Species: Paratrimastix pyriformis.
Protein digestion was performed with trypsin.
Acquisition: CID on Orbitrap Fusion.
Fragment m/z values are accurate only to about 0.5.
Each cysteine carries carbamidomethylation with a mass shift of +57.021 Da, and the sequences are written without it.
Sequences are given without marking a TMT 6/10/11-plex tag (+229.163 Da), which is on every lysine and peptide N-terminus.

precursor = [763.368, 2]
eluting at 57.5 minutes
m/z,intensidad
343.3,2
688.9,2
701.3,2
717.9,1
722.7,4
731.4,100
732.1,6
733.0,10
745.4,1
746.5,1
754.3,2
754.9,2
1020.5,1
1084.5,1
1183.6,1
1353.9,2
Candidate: LVNCM[+15.9949]MYHGR
Certainty: 0.30
Alternatives: LVNCMM[+15.9949]YHGR (0.30)
Identified fragments (top candidate): 343.3 b1 | 754.3 p-H2O++ | 1084.5 y8